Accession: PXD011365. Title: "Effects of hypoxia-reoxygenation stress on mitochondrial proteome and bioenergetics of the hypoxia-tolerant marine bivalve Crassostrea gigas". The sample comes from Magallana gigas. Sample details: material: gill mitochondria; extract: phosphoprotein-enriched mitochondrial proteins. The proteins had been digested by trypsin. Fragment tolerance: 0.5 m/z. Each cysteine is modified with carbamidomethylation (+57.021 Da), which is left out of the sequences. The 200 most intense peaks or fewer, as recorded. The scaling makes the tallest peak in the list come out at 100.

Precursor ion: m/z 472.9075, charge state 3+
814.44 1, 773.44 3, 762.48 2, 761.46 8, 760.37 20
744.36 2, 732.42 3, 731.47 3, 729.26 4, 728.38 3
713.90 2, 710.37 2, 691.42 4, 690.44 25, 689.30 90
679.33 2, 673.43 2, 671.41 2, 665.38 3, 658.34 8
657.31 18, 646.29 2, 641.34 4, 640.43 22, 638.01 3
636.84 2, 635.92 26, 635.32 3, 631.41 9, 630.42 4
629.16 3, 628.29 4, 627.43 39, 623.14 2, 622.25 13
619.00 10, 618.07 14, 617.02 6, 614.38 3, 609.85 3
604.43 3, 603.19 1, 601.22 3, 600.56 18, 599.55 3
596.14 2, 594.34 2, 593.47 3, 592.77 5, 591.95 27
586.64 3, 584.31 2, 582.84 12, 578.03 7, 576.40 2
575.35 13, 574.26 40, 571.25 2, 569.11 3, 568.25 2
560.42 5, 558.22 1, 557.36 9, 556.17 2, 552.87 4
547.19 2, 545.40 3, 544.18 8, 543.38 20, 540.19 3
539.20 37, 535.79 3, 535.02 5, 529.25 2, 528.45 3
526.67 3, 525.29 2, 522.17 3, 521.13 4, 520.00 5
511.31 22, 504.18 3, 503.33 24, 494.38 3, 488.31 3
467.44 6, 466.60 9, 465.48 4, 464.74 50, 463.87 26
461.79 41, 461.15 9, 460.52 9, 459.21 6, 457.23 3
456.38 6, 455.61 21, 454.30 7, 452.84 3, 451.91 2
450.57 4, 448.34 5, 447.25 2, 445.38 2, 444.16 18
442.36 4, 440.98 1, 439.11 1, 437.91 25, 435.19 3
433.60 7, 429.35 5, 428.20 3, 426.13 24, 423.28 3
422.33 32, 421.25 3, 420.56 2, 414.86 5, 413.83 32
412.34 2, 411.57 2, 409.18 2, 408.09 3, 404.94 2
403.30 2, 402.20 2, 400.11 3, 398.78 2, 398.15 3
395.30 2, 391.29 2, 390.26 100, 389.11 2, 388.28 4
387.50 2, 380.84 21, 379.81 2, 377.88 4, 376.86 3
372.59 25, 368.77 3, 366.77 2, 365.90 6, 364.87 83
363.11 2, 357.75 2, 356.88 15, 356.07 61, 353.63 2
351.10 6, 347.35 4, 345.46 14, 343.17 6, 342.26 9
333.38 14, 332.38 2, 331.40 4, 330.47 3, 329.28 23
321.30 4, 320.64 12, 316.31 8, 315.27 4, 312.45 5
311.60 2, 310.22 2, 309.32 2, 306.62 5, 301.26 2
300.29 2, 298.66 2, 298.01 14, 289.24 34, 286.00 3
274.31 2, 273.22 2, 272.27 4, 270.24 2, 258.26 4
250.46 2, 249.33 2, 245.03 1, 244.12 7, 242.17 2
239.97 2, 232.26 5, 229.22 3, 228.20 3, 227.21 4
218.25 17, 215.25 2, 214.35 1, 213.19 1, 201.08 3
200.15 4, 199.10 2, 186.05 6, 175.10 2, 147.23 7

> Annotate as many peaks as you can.
| m/z | ion |
|---|---|
| 689.30 | y6 |
| 364.87 | b7^2+ |
| 574.26 | y5 |
| 422.33 | b8^2+ |
| 635.92 | b12^2+ |
| 690.44 | y6 isotope |
| 437.91 | y8^2+ |
| 329.28 | b6^2+ |
| 380.84 | y7^2+ |
| 543.38 | b5 |
| 760.37 | y7 |
| 600.56 | b11^2+ |
| 444.16 | y12^3+ or a4 |
| 657.31 | b6 |
| 218.25 | y2 |
| 345.46 | y6^2+ |
| 575.35 | y5 isotope |
| 557.36 | y5-NH3 |
| 658.34 | b6 isotope |
| 761.46 | y7 isotope |
| 244.12 | b2 |
| 728.38 | b7 |
| 558.22 | y5-NH3 isotope |

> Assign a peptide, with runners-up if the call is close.
SRVEANADDQIAK [99%]

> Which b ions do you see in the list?
b2, b5, b6, b7, b8, b11 and b12.

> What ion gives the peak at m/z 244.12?
The m/z 244.12 peak is b2, meaning the first 2 residues (SR), charge 1+.

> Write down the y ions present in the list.
y2, y5, y6, y7 and y8.